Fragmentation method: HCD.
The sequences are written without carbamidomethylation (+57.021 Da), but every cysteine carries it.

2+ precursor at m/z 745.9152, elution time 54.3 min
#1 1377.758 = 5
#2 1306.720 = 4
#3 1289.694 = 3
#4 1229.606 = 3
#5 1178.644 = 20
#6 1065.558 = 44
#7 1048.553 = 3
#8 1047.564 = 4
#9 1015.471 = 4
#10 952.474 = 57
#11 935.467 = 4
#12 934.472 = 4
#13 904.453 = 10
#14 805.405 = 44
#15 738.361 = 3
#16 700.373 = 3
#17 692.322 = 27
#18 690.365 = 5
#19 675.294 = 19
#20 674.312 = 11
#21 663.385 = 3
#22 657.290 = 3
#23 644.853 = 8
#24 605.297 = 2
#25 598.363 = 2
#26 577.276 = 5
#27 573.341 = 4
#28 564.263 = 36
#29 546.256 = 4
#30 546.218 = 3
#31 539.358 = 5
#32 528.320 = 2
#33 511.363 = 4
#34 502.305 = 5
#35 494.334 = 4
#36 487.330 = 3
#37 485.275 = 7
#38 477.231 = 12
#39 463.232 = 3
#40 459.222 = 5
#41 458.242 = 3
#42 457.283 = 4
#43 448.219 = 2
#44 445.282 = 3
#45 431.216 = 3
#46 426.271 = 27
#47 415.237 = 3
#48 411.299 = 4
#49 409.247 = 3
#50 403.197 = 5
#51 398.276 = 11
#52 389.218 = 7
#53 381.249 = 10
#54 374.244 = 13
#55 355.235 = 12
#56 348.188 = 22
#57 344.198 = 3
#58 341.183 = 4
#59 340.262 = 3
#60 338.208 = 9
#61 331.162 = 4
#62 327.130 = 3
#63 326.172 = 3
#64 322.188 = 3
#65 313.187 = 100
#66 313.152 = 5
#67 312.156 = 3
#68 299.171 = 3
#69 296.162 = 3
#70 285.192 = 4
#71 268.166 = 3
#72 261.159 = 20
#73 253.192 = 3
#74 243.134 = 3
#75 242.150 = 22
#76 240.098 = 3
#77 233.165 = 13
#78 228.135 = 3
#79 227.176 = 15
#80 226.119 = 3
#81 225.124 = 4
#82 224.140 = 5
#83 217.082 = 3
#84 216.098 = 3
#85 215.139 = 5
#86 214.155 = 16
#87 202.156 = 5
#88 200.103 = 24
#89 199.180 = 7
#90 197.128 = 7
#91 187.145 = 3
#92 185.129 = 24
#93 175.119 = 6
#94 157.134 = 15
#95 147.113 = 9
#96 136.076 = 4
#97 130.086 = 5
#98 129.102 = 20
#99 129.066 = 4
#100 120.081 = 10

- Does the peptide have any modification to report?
  No modifications to list.

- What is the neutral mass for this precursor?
  The expression (m/z − 1.00728) × 2 evaluates to 1489.816 Da.

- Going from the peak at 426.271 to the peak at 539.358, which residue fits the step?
  The match is leucine or isoleucine (L/I): gap 113.087, residue mass 113.084.

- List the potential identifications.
  IAQLLFLQSESNK [confident, 99%]

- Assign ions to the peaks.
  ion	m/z
imm F	120.081
y1-18	129.102
y1-17	130.086
y1	147.113
a2	157.134
b2	185.129
LL-28 internal	199.180
AQ internal	200.103
QL-28 internal	214.155
QS internal	216.098
SE internal	217.082
LL internal	227.176
QL internal	242.150
y2	261.159
a3	285.192
b3-17	296.162
b3	313.187
y3-17	331.162
y3	348.188
QLL internal	355.235
LLF internal	374.244
FLQ internal	389.218
a4	398.276
b4-17	409.247
b4	426.271
y4-18	459.222
y4	477.231
LLFL internal	487.330
QLLF internal	502.305
a5	511.363
b5	539.358
y5-18	546.256
y5	564.263
y11-18^2+	644.853
y6-18	674.312
y6-17	675.294
y6	692.322
y7	805.405
y8-18	934.472
y8-18 iso1	935.467
y8	952.474
y9	1065.558
y10	1178.644